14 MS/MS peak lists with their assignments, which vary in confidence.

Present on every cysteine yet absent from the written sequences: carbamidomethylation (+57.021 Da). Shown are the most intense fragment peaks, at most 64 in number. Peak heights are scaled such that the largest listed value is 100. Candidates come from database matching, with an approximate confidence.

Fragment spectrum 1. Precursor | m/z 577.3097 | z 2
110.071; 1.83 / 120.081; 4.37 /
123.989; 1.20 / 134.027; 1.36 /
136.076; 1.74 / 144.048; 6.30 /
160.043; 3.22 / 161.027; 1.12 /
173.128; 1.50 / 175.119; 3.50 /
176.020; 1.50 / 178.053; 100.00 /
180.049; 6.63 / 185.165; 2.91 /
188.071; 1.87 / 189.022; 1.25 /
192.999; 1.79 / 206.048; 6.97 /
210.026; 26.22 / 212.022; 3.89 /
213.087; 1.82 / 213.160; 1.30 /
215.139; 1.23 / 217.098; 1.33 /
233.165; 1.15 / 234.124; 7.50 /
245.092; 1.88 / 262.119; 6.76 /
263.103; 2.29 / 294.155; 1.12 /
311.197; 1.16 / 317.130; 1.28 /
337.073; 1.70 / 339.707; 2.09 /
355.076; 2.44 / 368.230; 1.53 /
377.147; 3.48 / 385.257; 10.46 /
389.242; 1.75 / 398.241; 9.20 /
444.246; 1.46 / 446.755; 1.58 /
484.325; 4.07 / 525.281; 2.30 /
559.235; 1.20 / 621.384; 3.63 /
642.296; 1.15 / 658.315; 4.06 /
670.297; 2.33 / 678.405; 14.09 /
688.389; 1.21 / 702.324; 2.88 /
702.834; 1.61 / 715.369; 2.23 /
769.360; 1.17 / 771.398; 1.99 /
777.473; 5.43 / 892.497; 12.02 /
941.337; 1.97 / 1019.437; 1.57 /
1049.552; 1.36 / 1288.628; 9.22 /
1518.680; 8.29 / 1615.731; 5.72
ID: NFDVGHVPIR
Match probability: 0.99
Chemical formula: C52H80N16O14
Protein match: Methionine aminopeptidase 2 (Metap2, O08663)
Observed mass: 1152.605 Da
Assigned peaks:
110.071; 1.83 imm(H) / 120.081; 4.37 imm(F) /
123.989; 1.20 none / 134.027; 1.36 none /
136.076; 1.74 none / 144.048; 6.30 none /
160.043; 3.22 none / 161.027; 1.12 none /
173.128; 1.50 none / 175.119; 3.50 y1 /
176.020; 1.50 none / 178.053; 100.00 none /
180.049; 6.63 none / 185.165; 2.91 none /
188.071; 1.87 none / 189.022; 1.25 none /
192.999; 1.79 none / 206.048; 6.97 none /
210.026; 26.22 none / 212.022; 3.89 none /
213.087; 1.82 none / 213.160; 1.30 none /
215.139; 1.23 none / 217.098; 1.33 none /
233.165; 1.15 none / 234.124; 7.50 a2 /
245.092; 1.88 b2-NH3 / 262.119; 6.76 b2 /
263.103; 2.29 none / 294.155; 1.12 VGH internal /
311.197; 1.16 y5++ / 317.130; 1.28 none /
337.073; 1.70 none / 339.707; 2.09 y6++ /
355.076; 2.44 none / 368.230; 1.53 y3-NH3 /
377.147; 3.48 b3 / 385.257; 10.46 y3 /
389.242; 1.75 y7++ / 398.241; 9.20 none /
444.246; 1.46 none / 446.755; 1.58 y8++ /
484.325; 4.07 y4 / 525.281; 2.30 none /
559.235; 1.20 none / 621.384; 3.63 y5 /
642.296; 1.15 a6 / 658.315; 4.06 none /
670.297; 2.33 b6 / 678.405; 14.09 y6 /
688.389; 1.21 none / 702.324; 2.88 none /
702.834; 1.61 none / 715.369; 2.23 none /
769.360; 1.17 b7 / 771.398; 1.99 none /
777.473; 5.43 y7 / 892.497; 12.02 y8 /
941.337; 1.97 none / 1019.437; 1.57 none /
1049.552; 1.36 none / 1288.628; 9.22 none /
1518.680; 8.29 none / 1615.731; 5.72 none

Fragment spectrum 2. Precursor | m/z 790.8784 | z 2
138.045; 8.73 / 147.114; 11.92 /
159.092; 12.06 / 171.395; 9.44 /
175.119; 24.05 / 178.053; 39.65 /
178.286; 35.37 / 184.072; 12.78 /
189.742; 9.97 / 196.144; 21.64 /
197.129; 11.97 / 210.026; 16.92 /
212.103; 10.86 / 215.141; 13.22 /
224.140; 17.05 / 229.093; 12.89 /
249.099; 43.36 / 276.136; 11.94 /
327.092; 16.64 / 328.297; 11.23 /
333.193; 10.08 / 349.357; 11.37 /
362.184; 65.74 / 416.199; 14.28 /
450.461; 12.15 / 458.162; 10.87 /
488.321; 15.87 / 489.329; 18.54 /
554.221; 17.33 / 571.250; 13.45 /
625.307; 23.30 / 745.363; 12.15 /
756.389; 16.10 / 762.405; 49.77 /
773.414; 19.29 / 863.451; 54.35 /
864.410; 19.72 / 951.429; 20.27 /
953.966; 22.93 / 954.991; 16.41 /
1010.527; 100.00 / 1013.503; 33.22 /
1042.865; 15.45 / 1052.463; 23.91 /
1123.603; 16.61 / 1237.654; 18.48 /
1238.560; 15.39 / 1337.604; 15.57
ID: NNDNLFTGTQSELK
Match probability: 0.95
Chemical formula: C66H105N19O26
Protein match: Synaptonemal complex protein 3 (Sycp3, P70281)
Observed mass: 1579.742 Da
Assigned peaks:
138.045; 8.73 none / 147.114; 11.92 y1 /
159.092; 12.06 none / 171.395; 9.44 none /
175.119; 24.05 none / 178.053; 39.65 none /
178.286; 35.37 none / 184.072; 12.78 none /
189.742; 9.97 none / 196.144; 21.64 none /
197.129; 11.97 none / 210.026; 16.92 none /
212.103; 10.86 none / 215.141; 13.22 none /
224.140; 17.05 none / 229.093; 12.89 b2 /
249.099; 43.36 none / 276.136; 11.94 none /
327.092; 16.64 b3-NH3 / 328.297; 11.23 none /
333.193; 10.08 none / 349.357; 11.37 none /
362.184; 65.74 none / 416.199; 14.28 none /
450.461; 12.15 none / 458.162; 10.87 b4 /
488.321; 15.87 none / 489.329; 18.54 none /
554.221; 17.33 b5-NH3 / 571.250; 13.45 b5 /
625.307; 23.30 none / 745.363; 12.15 none /
756.389; 16.10 none / 762.405; 49.77 y7 /
773.414; 19.29 none / 863.451; 54.35 y8 /
864.410; 19.72 none / 951.429; 20.27 none /
953.966; 22.93 none / 954.991; 16.41 none /
1010.527; 100.00 y9 / 1013.503; 33.22 none /
1042.865; 15.45 none / 1052.463; 23.91 none /
1123.603; 16.61 y10 / 1237.654; 18.48 y11 /
1238.560; 15.39 none / 1337.604; 15.57 none

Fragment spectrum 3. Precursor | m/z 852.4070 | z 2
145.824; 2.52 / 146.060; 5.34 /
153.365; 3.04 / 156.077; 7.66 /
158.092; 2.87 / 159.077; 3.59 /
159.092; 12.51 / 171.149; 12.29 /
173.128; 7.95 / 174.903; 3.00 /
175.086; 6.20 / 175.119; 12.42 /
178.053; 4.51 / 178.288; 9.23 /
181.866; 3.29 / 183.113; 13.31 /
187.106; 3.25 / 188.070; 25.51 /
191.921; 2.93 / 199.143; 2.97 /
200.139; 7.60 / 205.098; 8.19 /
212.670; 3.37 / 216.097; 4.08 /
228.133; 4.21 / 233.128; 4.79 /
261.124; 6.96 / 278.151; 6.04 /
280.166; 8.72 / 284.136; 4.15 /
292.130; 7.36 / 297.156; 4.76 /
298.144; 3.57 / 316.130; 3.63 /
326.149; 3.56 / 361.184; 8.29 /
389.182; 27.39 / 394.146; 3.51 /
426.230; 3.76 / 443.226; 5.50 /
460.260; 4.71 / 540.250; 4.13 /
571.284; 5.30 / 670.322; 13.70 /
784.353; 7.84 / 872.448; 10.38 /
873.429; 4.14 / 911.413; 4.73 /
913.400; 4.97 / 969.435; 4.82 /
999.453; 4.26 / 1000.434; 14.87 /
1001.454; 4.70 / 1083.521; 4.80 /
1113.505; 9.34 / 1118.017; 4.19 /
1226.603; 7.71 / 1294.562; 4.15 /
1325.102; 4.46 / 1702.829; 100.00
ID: unidentified
Observed mass: 1702.799 Da

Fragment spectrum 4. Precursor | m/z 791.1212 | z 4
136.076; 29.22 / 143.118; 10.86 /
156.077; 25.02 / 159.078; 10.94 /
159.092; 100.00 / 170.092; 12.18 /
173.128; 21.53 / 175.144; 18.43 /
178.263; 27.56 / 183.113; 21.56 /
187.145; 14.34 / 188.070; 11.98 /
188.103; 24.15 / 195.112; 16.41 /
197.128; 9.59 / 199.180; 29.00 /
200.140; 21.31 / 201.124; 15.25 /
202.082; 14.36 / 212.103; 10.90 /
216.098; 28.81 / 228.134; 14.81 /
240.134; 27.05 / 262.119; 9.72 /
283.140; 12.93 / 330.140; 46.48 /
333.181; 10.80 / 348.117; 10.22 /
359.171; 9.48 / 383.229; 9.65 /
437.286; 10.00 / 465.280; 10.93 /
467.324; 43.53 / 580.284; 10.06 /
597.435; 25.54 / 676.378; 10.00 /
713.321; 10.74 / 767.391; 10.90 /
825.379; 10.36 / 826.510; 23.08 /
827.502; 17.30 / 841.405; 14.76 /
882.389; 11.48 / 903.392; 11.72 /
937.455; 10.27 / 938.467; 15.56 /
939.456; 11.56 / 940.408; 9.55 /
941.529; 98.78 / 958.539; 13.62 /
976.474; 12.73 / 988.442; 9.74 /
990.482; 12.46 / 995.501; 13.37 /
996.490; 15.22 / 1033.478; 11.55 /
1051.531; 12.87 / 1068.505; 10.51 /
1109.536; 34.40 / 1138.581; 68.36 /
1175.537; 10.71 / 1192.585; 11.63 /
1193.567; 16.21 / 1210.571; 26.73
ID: no confident match
Observed mass: 3160.456 Da

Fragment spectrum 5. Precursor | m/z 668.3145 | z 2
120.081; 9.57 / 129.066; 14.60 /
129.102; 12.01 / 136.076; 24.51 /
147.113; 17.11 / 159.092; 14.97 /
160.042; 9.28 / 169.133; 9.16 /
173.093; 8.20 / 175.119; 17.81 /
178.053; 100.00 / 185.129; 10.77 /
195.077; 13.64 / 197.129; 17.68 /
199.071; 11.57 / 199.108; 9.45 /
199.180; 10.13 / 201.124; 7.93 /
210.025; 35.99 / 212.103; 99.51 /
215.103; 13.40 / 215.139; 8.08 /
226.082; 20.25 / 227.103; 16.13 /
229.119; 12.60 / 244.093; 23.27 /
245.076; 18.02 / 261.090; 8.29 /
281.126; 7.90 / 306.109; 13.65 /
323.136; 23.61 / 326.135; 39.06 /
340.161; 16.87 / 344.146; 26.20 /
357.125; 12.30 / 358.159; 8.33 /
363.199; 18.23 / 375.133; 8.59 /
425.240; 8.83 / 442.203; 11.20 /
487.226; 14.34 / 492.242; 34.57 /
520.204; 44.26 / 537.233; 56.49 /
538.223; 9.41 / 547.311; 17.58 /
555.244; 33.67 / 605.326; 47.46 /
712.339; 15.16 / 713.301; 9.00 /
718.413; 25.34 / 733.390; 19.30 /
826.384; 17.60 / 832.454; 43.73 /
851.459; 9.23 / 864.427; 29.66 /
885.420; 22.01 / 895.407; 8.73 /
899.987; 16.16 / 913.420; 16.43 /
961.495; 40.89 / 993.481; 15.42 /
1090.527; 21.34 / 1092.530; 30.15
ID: ENMENLLETSR
Match probability: 0.99
Chemical formula: C53H90N16O22S
Protein match: Transcription termination factor 1 (Ttf1, Q62187)
Observed mass: 1334.614 Da
Assigned peaks:
120.081; 9.57 none / 129.066; 14.60 none /
129.102; 12.01 none / 136.076; 24.51 none /
147.113; 17.11 none / 159.092; 14.97 none /
160.042; 9.28 none / 169.133; 9.16 none /
173.093; 8.20 none / 175.119; 17.81 y1 /
178.053; 100.00 none / 185.129; 10.77 none /
195.077; 13.64 none / 197.129; 17.68 none /
199.071; 11.57 none / 199.108; 9.45 none /
199.180; 10.13 none / 201.124; 7.93 none /
210.025; 35.99 none / 212.103; 99.51 none /
215.103; 13.40 none / 215.139; 8.08 none /
226.082; 20.25 b2-H2O / 227.103; 16.13 none /
229.119; 12.60 none / 244.093; 23.27 b2 /
245.076; 18.02 none / 261.090; 8.29 none /
281.126; 7.90 none / 306.109; 13.65 none /
323.136; 23.61 none / 326.135; 39.06 none /
340.161; 16.87 none / 344.146; 26.20 none /
357.125; 12.30 b3-H2O / 358.159; 8.33 none /
363.199; 18.23 y3 / 375.133; 8.59 b3 /
425.240; 8.83 none / 442.203; 11.20 none /
487.226; 14.34 none / 492.242; 34.57 y4 /
520.204; 44.26 none / 537.233; 56.49 none /
538.223; 9.41 none / 547.311; 17.58 none /
555.244; 33.67 none / 605.326; 47.46 y5 /
712.339; 15.16 none / 713.301; 9.00 none /
718.413; 25.34 y6 / 733.390; 19.30 none /
826.384; 17.60 b7-H2O / 832.454; 43.73 y7 /
851.459; 9.23 none / 864.427; 29.66 none /
885.420; 22.01 none / 895.407; 8.73 none /
899.987; 16.16 none / 913.420; 16.43 none /
961.495; 40.89 y8 / 993.481; 15.42 none /
1090.527; 21.34 none / 1092.530; 30.15 y9

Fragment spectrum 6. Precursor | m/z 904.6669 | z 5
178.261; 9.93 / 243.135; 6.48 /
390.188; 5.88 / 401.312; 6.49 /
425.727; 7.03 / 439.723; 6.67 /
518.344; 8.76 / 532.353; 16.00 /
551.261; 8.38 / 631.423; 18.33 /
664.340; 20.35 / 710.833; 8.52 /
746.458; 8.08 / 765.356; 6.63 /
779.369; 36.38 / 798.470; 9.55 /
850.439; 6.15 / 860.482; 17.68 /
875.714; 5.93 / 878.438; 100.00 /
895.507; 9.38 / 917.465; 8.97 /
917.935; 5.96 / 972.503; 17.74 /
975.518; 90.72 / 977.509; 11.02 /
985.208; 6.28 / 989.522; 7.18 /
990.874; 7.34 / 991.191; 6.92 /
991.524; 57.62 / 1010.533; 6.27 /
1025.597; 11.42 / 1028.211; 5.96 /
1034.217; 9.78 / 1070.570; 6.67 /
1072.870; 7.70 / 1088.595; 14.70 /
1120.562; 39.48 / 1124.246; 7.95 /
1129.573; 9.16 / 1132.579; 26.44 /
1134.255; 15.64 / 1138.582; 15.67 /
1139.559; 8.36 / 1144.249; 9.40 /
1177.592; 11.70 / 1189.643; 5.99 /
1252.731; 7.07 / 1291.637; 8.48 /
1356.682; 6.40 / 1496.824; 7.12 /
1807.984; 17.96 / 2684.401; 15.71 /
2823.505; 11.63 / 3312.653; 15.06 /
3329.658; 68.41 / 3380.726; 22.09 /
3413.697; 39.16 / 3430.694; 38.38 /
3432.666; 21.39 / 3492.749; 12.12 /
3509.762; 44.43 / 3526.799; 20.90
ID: no peptide assigned
Observed mass: 4518.298 Da

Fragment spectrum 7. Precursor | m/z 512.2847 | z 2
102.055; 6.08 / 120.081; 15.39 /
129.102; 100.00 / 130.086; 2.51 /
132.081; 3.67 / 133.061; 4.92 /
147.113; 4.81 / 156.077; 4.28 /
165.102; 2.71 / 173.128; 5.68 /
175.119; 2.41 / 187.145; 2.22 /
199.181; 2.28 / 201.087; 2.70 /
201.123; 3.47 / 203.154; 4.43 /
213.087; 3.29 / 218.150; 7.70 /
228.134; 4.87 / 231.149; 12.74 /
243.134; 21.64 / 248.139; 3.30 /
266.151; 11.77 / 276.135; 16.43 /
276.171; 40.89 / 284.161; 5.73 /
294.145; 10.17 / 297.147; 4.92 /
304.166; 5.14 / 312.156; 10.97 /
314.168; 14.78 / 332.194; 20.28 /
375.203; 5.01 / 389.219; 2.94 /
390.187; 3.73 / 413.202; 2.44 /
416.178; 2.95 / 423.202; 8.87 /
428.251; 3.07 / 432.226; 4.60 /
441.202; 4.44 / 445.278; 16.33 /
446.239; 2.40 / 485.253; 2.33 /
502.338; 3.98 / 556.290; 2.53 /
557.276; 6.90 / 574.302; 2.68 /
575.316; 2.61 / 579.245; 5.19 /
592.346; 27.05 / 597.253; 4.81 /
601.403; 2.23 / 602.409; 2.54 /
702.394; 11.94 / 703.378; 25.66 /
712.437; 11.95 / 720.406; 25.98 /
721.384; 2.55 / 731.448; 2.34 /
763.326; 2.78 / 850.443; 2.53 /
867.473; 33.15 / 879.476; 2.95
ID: no confident match
Observed mass: 1022.555 Da

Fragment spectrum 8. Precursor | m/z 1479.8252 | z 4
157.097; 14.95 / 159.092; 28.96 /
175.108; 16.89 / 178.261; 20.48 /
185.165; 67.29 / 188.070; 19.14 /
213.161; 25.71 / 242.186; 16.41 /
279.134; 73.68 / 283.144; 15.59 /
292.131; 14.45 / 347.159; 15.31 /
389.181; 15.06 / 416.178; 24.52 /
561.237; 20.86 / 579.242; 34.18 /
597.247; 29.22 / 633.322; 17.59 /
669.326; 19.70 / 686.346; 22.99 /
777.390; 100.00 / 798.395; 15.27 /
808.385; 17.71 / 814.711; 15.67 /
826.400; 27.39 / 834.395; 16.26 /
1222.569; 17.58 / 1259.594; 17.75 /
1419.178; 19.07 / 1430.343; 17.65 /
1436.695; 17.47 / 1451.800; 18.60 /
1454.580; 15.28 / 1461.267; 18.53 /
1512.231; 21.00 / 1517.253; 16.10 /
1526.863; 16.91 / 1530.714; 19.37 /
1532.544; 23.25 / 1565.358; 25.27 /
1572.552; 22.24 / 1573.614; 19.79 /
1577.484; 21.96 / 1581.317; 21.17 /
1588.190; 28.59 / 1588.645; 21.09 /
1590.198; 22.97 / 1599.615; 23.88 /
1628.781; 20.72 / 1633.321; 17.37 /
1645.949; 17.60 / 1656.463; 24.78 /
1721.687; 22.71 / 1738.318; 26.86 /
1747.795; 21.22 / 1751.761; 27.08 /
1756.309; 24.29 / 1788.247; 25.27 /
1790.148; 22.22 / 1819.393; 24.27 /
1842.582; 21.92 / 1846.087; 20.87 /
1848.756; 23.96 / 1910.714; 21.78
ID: not identified
Observed mass: 5915.272 Da

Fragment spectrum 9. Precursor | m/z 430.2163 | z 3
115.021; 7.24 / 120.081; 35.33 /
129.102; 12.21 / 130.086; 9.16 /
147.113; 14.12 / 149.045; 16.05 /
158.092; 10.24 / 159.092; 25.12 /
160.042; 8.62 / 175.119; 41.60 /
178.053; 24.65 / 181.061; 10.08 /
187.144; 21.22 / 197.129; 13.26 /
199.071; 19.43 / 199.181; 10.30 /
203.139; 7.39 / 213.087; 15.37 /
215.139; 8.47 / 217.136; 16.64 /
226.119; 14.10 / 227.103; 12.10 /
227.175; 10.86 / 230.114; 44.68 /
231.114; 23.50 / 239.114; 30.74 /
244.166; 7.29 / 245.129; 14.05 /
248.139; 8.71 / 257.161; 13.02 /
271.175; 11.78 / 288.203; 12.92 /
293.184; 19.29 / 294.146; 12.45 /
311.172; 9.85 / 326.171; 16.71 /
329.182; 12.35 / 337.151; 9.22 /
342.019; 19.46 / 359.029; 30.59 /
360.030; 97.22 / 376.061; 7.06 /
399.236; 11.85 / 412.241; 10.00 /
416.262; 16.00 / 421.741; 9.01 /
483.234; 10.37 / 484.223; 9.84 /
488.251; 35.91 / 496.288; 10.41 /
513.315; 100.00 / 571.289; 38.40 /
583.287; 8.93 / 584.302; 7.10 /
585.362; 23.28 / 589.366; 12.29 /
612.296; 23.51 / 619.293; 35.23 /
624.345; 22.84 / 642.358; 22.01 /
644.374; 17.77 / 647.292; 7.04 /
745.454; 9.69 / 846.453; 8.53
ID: unidentified
Observed mass: 1287.627 Da

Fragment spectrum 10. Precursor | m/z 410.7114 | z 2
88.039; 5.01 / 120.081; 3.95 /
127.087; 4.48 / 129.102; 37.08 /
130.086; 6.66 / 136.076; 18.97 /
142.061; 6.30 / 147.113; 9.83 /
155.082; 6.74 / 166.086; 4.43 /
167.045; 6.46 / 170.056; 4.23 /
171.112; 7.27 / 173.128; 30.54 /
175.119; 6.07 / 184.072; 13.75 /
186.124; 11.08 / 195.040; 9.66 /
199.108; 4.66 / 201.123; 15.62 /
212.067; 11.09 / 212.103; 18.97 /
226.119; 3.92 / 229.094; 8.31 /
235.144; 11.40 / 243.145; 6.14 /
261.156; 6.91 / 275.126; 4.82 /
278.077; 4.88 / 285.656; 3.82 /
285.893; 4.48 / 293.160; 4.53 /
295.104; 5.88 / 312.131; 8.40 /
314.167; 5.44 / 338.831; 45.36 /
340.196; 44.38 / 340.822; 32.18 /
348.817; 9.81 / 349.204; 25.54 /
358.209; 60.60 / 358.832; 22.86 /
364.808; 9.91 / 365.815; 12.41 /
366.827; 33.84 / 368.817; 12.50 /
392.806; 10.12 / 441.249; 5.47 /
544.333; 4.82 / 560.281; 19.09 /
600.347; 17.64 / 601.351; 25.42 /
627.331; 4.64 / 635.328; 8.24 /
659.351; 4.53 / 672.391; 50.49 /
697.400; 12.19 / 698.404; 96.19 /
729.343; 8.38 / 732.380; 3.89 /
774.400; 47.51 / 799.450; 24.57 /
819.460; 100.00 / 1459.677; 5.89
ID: no confident match
Observed mass: 819.408 Da

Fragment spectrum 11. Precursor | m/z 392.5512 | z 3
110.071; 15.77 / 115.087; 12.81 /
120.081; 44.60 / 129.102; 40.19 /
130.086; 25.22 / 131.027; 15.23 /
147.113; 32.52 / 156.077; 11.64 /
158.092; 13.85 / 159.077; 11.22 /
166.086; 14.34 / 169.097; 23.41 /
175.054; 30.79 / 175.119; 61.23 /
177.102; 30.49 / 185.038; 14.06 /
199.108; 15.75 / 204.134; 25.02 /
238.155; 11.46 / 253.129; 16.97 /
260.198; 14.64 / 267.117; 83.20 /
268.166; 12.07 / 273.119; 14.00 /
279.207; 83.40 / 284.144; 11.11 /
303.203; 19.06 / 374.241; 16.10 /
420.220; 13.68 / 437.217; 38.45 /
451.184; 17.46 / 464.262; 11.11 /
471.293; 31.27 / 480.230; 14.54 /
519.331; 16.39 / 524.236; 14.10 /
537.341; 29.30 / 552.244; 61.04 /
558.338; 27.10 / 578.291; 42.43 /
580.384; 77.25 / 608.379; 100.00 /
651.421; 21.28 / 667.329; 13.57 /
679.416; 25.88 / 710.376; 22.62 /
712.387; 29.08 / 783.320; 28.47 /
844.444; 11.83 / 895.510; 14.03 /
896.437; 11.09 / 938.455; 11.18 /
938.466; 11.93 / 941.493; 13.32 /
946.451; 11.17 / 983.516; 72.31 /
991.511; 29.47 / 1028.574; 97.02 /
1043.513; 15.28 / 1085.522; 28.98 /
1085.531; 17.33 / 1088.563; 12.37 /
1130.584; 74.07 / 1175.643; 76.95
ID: none found
Observed mass: 1174.632 Da

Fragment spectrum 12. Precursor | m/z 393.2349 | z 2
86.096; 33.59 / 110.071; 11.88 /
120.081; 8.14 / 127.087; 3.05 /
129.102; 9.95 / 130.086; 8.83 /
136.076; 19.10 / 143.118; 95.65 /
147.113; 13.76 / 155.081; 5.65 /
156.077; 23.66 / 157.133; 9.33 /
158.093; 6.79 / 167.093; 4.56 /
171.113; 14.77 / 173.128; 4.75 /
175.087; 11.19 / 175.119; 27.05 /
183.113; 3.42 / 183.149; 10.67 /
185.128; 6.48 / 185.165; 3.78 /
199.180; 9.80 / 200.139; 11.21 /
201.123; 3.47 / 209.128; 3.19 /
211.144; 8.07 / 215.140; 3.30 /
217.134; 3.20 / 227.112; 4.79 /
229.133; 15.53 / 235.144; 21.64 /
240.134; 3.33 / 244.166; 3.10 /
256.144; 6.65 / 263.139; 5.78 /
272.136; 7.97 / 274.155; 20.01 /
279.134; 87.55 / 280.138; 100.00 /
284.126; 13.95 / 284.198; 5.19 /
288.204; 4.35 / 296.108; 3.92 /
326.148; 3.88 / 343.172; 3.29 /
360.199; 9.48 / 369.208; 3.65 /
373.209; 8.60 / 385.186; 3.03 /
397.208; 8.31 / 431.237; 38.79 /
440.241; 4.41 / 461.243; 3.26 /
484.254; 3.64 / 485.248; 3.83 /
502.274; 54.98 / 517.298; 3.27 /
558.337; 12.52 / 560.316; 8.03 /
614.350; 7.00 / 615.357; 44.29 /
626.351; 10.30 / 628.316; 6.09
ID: GILAAANR
Match probability: 0.85
Chemical formula: C33H60N12O10
Protein match: Uridine 5'-monophosphate synthase (Umps, P13439)
Observed mass: 784.455 Da
Assigned peaks:
86.096; 33.59 imm(L/I) / 110.071; 11.88 none /
120.081; 8.14 none / 127.087; 3.05 none /
129.102; 9.95 none / 130.086; 8.83 none /
136.076; 19.10 none / 143.118; 95.65 a2 /
147.113; 13.76 none / 155.081; 5.65 none /
156.077; 23.66 none / 157.133; 9.33 none /
158.093; 6.79 y1-NH3 / 167.093; 4.56 none /
171.113; 14.77 b2 / 173.128; 4.75 none /
175.087; 11.19 none / 175.119; 27.05 y1 /
183.113; 3.42 none / 183.149; 10.67 none /
185.128; 6.48 none / 185.165; 3.78 none /
199.180; 9.80 none / 200.139; 11.21 none /
201.123; 3.47 none / 209.128; 3.19 none /
211.144; 8.07 none / 215.140; 3.30 none /
217.134; 3.20 none / 227.112; 4.79 none /
229.133; 15.53 none / 235.144; 21.64 none /
240.134; 3.33 none / 244.166; 3.10 none /
256.144; 6.65 none / 263.139; 5.78 none /
272.136; 7.97 y2-NH3 / 274.155; 20.01 none /
279.134; 87.55 none / 280.138; 100.00 none /
284.126; 13.95 none / 284.198; 5.19 b3 /
288.204; 4.35 none / 296.108; 3.92 none /
326.148; 3.88 none / 343.172; 3.29 y3-NH3 /
360.199; 9.48 y3 / 369.208; 3.65 none /
373.209; 8.60 none / 385.186; 3.03 none /
397.208; 8.31 none / 431.237; 38.79 y4 /
440.241; 4.41 none / 461.243; 3.26 none /
484.254; 3.64 none / 485.248; 3.83 y5-NH3 /
502.274; 54.98 y5 / 517.298; 3.27 none /
558.337; 12.52 none / 560.316; 8.03 none /
614.350; 7.00 none / 615.357; 44.29 y6 /
626.351; 10.30 none / 628.316; 6.09 none

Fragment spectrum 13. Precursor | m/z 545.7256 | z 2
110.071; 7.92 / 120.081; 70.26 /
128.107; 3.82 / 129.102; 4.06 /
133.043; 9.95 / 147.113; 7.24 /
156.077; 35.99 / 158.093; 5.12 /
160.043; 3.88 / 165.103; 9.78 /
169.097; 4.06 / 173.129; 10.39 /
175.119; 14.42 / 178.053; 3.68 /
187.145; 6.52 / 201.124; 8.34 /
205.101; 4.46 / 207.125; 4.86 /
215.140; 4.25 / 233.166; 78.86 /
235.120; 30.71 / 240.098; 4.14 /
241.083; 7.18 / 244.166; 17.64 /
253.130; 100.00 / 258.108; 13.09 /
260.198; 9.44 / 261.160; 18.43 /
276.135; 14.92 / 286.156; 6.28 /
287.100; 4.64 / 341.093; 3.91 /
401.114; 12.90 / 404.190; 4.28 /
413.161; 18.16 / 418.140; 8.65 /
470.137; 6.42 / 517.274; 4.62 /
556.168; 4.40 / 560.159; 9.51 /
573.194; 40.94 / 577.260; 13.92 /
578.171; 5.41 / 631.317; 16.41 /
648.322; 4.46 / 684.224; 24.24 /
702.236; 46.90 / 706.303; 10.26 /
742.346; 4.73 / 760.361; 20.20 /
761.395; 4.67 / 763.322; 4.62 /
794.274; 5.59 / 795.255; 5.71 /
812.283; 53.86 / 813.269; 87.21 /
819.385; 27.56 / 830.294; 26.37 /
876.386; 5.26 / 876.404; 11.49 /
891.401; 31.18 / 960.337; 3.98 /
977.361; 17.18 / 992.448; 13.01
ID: none found
Observed mass: 1089.437 Da

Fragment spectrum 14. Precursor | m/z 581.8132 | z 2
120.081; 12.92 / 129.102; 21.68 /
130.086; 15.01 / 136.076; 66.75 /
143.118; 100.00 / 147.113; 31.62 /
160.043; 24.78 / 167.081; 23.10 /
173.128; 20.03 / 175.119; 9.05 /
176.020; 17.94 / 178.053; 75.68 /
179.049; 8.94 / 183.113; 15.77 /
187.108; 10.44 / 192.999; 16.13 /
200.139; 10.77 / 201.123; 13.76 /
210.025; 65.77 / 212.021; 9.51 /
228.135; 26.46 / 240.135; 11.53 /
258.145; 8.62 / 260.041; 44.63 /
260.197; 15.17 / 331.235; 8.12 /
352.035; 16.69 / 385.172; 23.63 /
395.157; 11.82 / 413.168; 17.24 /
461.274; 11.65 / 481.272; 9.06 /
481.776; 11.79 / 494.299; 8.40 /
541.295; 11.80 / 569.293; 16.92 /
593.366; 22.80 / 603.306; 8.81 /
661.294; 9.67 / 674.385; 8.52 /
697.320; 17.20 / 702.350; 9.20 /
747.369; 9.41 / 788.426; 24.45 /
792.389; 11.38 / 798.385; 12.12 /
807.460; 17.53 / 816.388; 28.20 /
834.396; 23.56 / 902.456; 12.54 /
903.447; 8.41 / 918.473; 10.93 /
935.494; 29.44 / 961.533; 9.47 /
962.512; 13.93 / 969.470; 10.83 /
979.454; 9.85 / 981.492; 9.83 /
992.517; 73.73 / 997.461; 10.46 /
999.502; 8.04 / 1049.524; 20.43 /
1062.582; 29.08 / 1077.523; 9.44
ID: unknown
Observed mass: 1161.612 Da

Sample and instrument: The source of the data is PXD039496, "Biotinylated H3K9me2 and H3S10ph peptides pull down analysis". Origin (species): Mus musculus. Peptides were produced with trypsin as the protease. Which instrument? Orbitrap Fusion Lumos. The software merged each recognised isotope cluster into one peak at charge 1.